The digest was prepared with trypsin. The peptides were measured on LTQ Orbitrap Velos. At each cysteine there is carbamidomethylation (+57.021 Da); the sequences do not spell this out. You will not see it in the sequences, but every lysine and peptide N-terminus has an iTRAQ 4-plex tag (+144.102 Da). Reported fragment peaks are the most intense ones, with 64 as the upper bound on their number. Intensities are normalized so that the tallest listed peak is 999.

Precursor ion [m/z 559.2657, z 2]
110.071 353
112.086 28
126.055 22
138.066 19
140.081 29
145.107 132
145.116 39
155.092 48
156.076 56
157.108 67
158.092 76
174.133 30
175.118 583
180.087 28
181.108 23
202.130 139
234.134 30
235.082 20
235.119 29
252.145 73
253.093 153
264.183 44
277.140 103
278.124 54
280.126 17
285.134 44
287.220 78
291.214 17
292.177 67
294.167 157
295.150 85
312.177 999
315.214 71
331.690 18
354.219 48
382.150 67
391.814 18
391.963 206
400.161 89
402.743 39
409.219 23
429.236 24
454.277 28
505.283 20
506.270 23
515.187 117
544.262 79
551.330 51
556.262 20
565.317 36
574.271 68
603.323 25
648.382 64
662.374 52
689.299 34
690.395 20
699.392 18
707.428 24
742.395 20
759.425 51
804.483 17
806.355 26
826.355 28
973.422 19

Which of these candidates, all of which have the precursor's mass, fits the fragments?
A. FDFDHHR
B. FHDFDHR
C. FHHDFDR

FHDFDHR, choice B. The b and y ion matches total 5 for A, 9 for B and 5 for C.

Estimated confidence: 99%
Labelled peaks: y1 (175.118), y2 (312.177), y4 (574.271), y5 (689.299), y6 (826.355), b1 (292.177), b2 (429.236), b3 (544.262), b5 (806.355), y1-H2O (157.108), y1-NH3 (158.092), y2-H2O (294.167), y2-NH3 (295.150), y4-H2O (556.262), a1 (264.183), internal HD (253.093), internal HDF (400.161), internal HDFD (515.187), Imm-H (110.071), Imm-R-NH3 (112.086), tag ion (145.107)